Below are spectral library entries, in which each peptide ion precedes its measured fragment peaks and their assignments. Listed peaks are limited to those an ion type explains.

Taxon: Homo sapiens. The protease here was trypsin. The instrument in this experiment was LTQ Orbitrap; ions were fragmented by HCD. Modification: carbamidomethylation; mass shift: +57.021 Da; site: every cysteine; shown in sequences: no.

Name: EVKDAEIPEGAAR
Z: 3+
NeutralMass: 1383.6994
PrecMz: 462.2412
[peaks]
175.1196 <12> [y1]
199.1085 <15> [internal PE-CO]
201.1240 <9> [a2]
227.1034 <13> [internal PE]
244.1306 <5> [internal KD]
246.1577 <3> [y2]
291.6539 <6> [y6-H2O 2+]
300.6597 <87> [y6 2+]
315.1681 <2> [internal KDA]
316.1150 <7> [internal DAE]
355.1640 <4> [internal PEGA]
374.2158 <57> [y4]
426.1993 <6> [internal PEGAA]
429.1982 <4> [internal DAEI]
444.2106 <20> [internal KDAE]
454.2311 <10> [b4-H2O]
472.2419 <3> [b4]
485.2481 <6> [y5-H2O]
503.2582 <57> [y5]
525.2672 <10> [b5-H2O]
543.2775 <6> [b5]
583.2808 <6> [y6-NH3]
600.3107 <100> [y6]
654.3098 <16> [b6-H2O]
672.3212 <30> [b6]
757.4087 <3> [a7]
767.3902 <4> [b7-H2O]
785.4023 <6> [b7]
//
Probability: 99%

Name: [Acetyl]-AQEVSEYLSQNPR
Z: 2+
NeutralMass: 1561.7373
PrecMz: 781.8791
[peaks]
136.0760 <23> [Imm-Y]
201.1242 <29> [internal LS]
242.1148 <36> [b2]
258.1100 <27> [internal QE]
272.1737 <36> [y2]
371.1585 <78> [b3]
470.2283 <42> [b4]
514.2778 <19> [y4]
601.3105 <52> [y5]
714.3865 <28> [y6]
877.4549 <34> [y7]
1006.4897 <23> [y8]
1093.5326 <100> [y9]
1192.5924 <33> [y10]
//
Probability: 99%

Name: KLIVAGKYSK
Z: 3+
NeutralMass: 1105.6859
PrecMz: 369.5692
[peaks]
129.1027 <100> [y1-H2O]
130.0866 <19> [y1-NH3]
136.0762 <22> [Imm-Y]
147.1134 <23> [y1]
225.1608 <15> [b2-NH3]
234.1454 <15> [y2]
242.1857 <6> [b2]
257.1622 <9> [internal AGK]
338.2465 <14> [b3-NH3]
349.1908 <9> [internal GKY]
355.2735 <10> [b3]
397.2090 <23> [y3]
420.2265 <9> [internal AGKY]
437.3159 <8> [b4-NH3]
454.3422 <8> [b4]
582.3293 <18> [y5]
653.3645 <38> [y6]
752.4323 <23> [y7]
//
Probability: 99%

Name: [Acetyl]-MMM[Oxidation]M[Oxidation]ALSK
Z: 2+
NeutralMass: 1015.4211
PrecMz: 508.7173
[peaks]
129.1027 <19> [y1-H2O]
130.0868 <11> [y1-NH3]
146.0641 <16> [a1]
147.1134 <16> [y1]
174.0591 <7> [b1]
201.1246 <100> [y4-NH3 2+]
234.1462 <24> [y2]
305.1013 <5> [b2]
347.2307 <5> [y3]
390.1972 <17> [y7-CH4SO 2+]
418.2688 <6> [y4]
422.1967 <23> [y7 2+]
426.1185 <7> [internal MM[Oxidation]M[Oxidation]]
452.1386 <6> [b3]
476.7220 <5> [parent-CH4SO 2+]
497.1623 <8> [internal MM[Oxidation]M[Oxidation]A]
565.3062 <16> [y5]
599.1705 <5> [b4]
648.3441 <21> [y6-CH4SO]
712.3438 <22> [y6]
779.3866 <29> [y7-CH4SO]
843.3856 <19> [y7]
//
Probability: 99%